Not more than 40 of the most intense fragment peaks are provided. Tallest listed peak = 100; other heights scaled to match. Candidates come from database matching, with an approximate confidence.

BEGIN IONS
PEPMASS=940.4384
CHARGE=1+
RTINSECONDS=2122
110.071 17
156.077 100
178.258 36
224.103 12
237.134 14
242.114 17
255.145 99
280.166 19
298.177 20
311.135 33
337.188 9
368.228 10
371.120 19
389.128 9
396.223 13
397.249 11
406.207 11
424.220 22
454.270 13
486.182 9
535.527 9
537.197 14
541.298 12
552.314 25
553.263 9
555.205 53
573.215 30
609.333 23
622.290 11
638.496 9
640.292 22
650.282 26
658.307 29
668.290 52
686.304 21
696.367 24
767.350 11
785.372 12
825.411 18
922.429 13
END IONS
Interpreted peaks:
mz,ion
110.071,imm(H)
156.077,y1
224.103,SGP-H2O internal
237.134,y2-H2O
242.114,SGP internal
255.145,y2
280.166,PSI-H2O internal
298.177,PSI internal
368.228,y3
371.120,b4-H2O
389.128,b4
486.182,b5
552.314,y5
555.205,b6-H2O
573.215,b6
609.333,y6
658.307,a7
668.290,b7-H2O
686.304,b7
696.367,y7
767.350,b8-H2O
785.372,b8
825.411,y8
922.429,precursor-H2O
Putative IDs: {"DESGPSIVH": "99%"}
PTMs: none
Elemental formula: C39H61N11O16
Theoretical neutral mass: 939.4298 Da
Precursor error: +1.4 ppm
Share of listed intensity explained: 72%
Backbone bonds with an ion: 8 of 8
Order not shown by the fragments: none

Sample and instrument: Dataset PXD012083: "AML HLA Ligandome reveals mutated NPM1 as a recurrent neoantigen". Species: Homo sapiens. Recorded for this sample: clinical group: acute myeloid leukemia; extract: HLA-bound peptides (immunoprecipitation). Undigested sample; no protease applied. Fragment ions were generated by HCD.